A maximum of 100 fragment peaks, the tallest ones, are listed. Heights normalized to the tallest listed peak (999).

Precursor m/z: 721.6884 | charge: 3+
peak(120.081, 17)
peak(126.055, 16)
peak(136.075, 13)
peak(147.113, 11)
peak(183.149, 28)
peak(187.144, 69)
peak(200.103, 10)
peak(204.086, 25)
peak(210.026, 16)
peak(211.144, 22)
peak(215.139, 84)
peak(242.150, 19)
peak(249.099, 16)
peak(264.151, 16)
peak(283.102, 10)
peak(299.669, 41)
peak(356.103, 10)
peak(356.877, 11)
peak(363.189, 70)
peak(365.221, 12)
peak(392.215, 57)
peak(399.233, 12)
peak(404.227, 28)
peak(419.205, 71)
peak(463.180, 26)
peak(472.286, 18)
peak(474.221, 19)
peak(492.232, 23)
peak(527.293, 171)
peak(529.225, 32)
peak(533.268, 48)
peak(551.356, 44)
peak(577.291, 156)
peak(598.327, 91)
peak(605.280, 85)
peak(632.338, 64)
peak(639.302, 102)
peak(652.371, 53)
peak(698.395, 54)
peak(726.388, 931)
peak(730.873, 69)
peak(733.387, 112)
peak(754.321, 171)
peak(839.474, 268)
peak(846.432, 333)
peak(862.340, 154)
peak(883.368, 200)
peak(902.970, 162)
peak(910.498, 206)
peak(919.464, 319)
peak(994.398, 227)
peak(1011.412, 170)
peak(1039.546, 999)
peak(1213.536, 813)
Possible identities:
- RELQAQIAELQEDFESEK | almost certain, 99%
PTMs: none | Formula: C92H147N25O35 | Theoretical neutral mass: 2162.0491 Da | Error: -2.7 ppm | Cleavages seen: 14 of 17 | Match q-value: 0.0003
Fragment assignments: y1 = 147.113 | y3 = 363.189 | y4 = 492.232 | y5 = 639.302 | y6 = 754.321 | y7 = 883.368 | y8 = 1011.412 | b3 = 399.233 | b4 = 527.293 | b4(2+) = 264.151 | b5 = 598.327 | b5(2+) = 299.669 | b6 = 726.388 | b7 = 839.474 | b8 = 910.498 | b9 = 1039.546 | y4-H2O = 474.221 | y8-NH3 = 994.398 | b11-NH3(2+) = 632.338 | a6 = 698.395 | int QA = 200.103 | int LQ = 242.150 | imm(F) = 120.081

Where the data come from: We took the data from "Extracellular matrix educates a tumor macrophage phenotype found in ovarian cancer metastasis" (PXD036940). Species of origin: Homo sapiens. Experimental condition: clinical group: ovarian cancer metastasis; extract: ECM enrichment, urea solubilization, trypsin digest. Digest: trypsin. Measurements were performed with Q Exactive as the instrument.